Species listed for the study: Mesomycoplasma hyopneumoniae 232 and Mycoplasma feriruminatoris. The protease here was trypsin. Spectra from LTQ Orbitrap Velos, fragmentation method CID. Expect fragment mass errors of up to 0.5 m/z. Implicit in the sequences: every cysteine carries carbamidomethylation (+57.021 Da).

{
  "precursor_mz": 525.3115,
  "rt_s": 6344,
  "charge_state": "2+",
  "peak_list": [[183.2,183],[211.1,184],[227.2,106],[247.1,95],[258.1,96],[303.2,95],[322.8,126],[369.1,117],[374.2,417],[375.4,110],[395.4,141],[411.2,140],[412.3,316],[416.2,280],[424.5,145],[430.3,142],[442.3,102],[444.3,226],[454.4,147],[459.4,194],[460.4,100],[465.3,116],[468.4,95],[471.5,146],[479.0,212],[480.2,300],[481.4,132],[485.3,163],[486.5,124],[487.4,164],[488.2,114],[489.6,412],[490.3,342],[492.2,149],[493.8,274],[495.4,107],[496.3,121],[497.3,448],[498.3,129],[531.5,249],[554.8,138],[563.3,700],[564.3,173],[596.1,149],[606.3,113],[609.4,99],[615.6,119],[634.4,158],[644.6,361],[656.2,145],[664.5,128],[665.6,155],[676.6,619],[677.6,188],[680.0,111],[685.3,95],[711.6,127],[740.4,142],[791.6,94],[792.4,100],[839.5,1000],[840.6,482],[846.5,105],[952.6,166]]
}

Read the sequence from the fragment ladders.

The neutral mass is 1048.608 Da for the 2+ precursor at m/z 525.3115.

y series, C-terminal end first, starting from the mass of water plus a proton (19.018):
y 303.2: +284.2 = a gap, perhaps F + H, or H + M(+15.99), or K/Q + R
y 416.2: +113.0 = L/I
y 563.3: +147.1 = F
y 676.6: +113.3 = L/I
y 839.5: +162.9 = Y
y 952.6: +113.1 = L/I
Beyond the last y ion, up to the whole peptide (MH+): 97.0 = P

The b series is read from the N-terminus and starts from a proton (1.007):
b2 211.1: +210.1 = a gap, perhaps L/I + P
b3 374.2: +163.1 = Y
b4 487.4: +113.2 = L/I
b5 634.4: +147.0 = F

So far the sequence reads PLYLFL{284.2}, with masses in place of the unread parts. Any L could be I.

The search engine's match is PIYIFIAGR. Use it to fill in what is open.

284.2 Da is AGR, whose residues add up to 284.160.
Calculated mass 1048.607 Da; observed 1048.608 Da.

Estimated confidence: 0.99
Fragment matches: a2 = 183.2, b2 = 211.1, y3 = 303.2, b3 = 374.2, b3 13C = 375.4, y4 = 416.2, b4 = 487.4, y5 = 563.3, y5 13C = 564.3, b5 = 634.4, y6 = 676.6, y6 13C = 677.6, y7 = 839.5, y7 13C = 840.6, y8 = 952.6